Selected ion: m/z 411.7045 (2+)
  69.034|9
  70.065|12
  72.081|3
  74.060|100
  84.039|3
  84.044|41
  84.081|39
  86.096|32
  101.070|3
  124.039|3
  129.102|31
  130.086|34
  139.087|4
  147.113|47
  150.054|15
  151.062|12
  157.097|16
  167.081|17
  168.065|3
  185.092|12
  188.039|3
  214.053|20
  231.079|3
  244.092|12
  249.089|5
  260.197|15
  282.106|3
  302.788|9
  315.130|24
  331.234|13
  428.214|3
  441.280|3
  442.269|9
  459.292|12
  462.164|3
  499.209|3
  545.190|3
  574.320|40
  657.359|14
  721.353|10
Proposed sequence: TM[Oxidation]DQALK
Estimated probability: 99%
Modified residues: oxidation on M2; Precursor mass error: -1.0 ppm; Bond coverage: 6 of 6; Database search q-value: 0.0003
Peak labels:
a1	74.06
y1	147.11
Imm-Q-NH3	84.04
y5	574.32
Imm-K-NH3	84.08
y1-NH3	130.09
Imm-L/I	86.10
y1-H2O	129.10
DQA internal	315.13
y2	260.20
y6-CH4SO	657.36
y3	331.23
b2-CH4SO	185.09
DQ internal	244.09
y4	459.29
y6	721.35
y4-NH3	442.27
b2	249.09
Imm-Q	101.07
b2-H2O	231.08
DQAL internal	428.21
M[Oxidation]DQA internal	462.16
y4-H2O	441.28

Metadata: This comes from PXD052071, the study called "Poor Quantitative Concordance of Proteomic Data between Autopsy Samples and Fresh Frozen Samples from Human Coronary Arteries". Sample species: Homo sapiens. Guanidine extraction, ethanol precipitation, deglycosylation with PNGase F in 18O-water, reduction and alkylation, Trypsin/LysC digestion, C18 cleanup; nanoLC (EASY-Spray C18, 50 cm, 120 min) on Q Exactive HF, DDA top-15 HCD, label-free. The sample: material: left anterior descending coronary artery, proximal segment. The protease used was trypsin. Acquisition details: instrument Q Exactive HF, fragmentation HCD.